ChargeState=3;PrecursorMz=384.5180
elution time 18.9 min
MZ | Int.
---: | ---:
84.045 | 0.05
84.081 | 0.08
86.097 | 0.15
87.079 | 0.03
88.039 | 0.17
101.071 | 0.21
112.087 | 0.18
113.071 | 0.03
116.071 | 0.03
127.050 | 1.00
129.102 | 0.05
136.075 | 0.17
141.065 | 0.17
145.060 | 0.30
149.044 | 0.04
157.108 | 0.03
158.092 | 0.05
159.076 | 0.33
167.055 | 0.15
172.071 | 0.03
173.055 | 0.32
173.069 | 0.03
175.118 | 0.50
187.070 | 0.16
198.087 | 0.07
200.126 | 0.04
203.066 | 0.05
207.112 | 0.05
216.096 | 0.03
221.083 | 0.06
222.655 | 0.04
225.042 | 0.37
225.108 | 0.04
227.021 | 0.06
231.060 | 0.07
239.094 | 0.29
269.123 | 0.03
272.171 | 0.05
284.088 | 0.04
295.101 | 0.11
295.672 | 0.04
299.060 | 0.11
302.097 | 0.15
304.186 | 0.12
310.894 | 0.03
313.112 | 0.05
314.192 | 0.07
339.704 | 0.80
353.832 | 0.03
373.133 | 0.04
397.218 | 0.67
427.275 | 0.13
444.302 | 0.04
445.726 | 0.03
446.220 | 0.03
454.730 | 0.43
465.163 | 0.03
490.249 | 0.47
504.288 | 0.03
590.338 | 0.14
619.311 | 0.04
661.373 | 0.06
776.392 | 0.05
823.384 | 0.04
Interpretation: GDADDAYIRR (confidence 0.99)
Mods: none | Calculated mass: 1150.5367 Da | Bonds covered: 7 of 9 | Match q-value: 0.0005 | Species: Nitrospira moscoviensis | Order not shown by the fragments: G1-D2, I8-R9
Fragment ions: 86.097 [imm. L/I]; 88.039 [imm. D]; 112.087 [imm. R-NH3]; 136.075 [imm. Y]; 145.060 [a2]; 157.108 [y1-H2O]; 158.092 [y1-NH3]; 159.076 [int(DA-CO)]; 173.055 [b2]; 175.118 [y1]; 187.070 [int(DA)]; 203.066 [int(DD-CO)]; 216.096 [a3]; 222.655 [y3++]; 231.060 [int(DD)]; 295.672 [y4-NH3++]; 302.097 [int(DAD)]; 304.186 [y4++]; 314.192 [y2-NH3]; 339.704 [y5++]; 373.133 [int(ADDA)]; 397.218 [y6++]; 427.275 [y3-NH3]; 444.302 [y3]; 445.726 [y7-H2O++]; 446.220 [y7-NH3++]; 454.730 [y7++]; 465.163 [int(DDAY)]; 490.249 [y8++]; 504.288 [int(AYIR)]; 590.338 [y4-NH3]; 661.373 [y5-NH3]

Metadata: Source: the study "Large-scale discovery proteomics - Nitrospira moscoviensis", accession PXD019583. Derived from Nitrospira moscoviensis. Sample details: run type: fraction series; strain: M-1; genome: NZ_CP011801.1; material: cells; medium: NOB mineral salts medium with nitrite; setting: membrane bioreactor, steady state; extract: soluble protein fraction, high pH reversed-phase fractionated; fraction: high pH fraction 1. Protease used: trypsin. The instrument in this experiment was Q Exactive.